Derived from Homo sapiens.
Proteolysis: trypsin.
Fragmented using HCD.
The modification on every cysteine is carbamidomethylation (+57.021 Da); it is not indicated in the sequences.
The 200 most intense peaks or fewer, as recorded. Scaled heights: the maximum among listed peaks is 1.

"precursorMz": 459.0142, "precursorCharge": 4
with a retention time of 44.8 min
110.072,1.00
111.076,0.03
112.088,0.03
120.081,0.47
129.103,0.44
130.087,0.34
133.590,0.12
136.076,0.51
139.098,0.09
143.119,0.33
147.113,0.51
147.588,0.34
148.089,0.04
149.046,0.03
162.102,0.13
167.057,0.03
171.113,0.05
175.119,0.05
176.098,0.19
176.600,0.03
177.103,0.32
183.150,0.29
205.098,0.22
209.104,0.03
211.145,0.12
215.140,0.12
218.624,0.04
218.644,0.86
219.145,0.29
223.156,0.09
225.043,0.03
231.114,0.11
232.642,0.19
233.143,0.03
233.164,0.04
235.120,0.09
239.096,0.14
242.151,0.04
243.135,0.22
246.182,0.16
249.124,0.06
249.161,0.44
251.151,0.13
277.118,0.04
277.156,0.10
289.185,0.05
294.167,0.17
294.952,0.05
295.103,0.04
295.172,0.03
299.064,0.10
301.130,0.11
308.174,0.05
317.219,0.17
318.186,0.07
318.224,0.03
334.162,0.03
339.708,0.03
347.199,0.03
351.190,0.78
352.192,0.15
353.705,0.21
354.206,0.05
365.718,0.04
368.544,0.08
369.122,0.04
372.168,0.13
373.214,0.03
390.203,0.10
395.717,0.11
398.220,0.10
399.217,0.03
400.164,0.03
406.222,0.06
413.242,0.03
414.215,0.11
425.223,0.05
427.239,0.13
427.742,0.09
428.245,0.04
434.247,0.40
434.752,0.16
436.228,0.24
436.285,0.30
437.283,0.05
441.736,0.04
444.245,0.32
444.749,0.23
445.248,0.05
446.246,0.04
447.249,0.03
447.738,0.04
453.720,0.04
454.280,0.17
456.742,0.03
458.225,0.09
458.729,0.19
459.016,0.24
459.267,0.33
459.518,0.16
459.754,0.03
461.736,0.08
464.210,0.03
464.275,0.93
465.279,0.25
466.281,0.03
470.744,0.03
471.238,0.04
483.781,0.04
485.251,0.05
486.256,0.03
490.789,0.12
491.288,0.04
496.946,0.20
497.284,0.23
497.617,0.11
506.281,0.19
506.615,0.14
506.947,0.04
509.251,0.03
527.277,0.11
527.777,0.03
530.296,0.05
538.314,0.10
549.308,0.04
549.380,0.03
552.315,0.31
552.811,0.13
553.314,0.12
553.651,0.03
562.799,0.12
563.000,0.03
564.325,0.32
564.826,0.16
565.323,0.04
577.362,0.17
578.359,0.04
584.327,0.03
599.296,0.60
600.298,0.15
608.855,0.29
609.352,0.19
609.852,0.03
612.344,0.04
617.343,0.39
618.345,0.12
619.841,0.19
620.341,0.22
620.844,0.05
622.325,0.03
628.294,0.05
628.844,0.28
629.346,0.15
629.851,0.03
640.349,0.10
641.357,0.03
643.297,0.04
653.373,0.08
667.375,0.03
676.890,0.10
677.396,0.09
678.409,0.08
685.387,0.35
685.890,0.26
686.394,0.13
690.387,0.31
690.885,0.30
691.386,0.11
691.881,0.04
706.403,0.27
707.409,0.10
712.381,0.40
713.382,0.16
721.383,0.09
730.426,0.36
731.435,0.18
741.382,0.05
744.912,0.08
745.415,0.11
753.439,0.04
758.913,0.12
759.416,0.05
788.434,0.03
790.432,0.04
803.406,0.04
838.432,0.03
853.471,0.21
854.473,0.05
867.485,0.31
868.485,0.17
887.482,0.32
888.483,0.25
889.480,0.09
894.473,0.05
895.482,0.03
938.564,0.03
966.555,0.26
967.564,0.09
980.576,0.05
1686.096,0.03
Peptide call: RHGILQ(deam)FLHIYHAVK - 99%
Modifications: deamidation on Q6 | Formula: C87H133N25O19 | Error: +3.7 ppm | Protein match: Glutamate--cysteine ligase catalytic subunit (GCLC, P48506) | Taxon: Homo sapiens | Stretches of unproven order: R1-H2
Assignments:
147.113 → y1
246.182 → y2
317.219 → y3
454.280 → y4
617.343 → y5
730.426 → y6
365.718 → y6++
867.485 → y7
434.247 → y7++
980.576 → y8
490.789 → y8++
564.325 → y9++
628.844 → y10++
685.387 → y11++
294.167 → b2
147.588 → b2++
351.190 → b3
176.098 → b3++
464.275 → b4
232.642 → b4++
577.362 → b5
289.185 → b5++
706.403 → b6
353.705 → b6++
853.471 → b7
427.239 → b7++
966.555 → b8
483.781 → b8++
552.315 → b9++
368.544 → b9+++
608.855 → b10++
690.387 → b11++
758.913 → b12++
506.281 → b12+++
129.103 → y1-H2O
130.087 → y1-NH3
334.162 → b3-NH3
678.409 → a6
938.564 → a8
459.016 → prec++++
143.119 → internal GI-CO
171.113 → internal GI
209.104 → internal HA
215.140 → internal LQ(deam)-CO
223.156 → internal LH-CO
243.135 → internal LQ(deam)
249.124 → internal Q(deam)F-CO
249.161 → internal IY-CO
251.151 → internal LH
277.118 → internal Q(deam)F
277.156 → internal IY
301.130 → internal YH
308.174 → internal HGI
372.168 → internal YHA
390.203 → internal LQ(deam)F
398.220 → internal FLH
413.242 → internal GILQ(deam)
414.215 → internal HIY
471.238 → internal YHAV
485.251 → internal IYHA
110.072 → Imm-H
112.088 → Imm-R-NH3
120.081 → Imm-F
136.076 → Imm-Y
111.076 → Imm-H iso1
148.089 → b2++ iso1
176.600 → b3++ iso1
233.143 → b4++ iso1
295.172 → b2 iso1
318.224 → y3 iso1
352.192 → b3 iso1
354.206 → b6++ iso1
427.742 → b7++ iso1
428.245 → b7++ iso2
434.752 → y7++ iso1
459.267 → prec++++ iso1
459.518 → prec++++ iso2
465.279 → b4 iso1
466.281 → b4 iso2
486.256 → internal IYHA iso1
491.288 → y8++ iso1
506.615 → b12+++ iso1
506.947 → b12+++ iso2
564.826 → y9++ iso1
565.323 → y9++ iso2
609.352 → b10++ iso1
609.852 → b10++ iso2
618.345 → y5 iso1
629.346 → y10++ iso1
629.851 → y10++ iso2
685.890 → y11++ iso1
686.394 → y11++ iso2
690.885 → b11++ iso1
691.386 → b11++ iso2
707.409 → b6 iso1
731.435 → y6 iso1
759.416 → b12++ iso1
854.473 → b7 iso1
868.485 → y7 iso1
967.564 → b8 iso1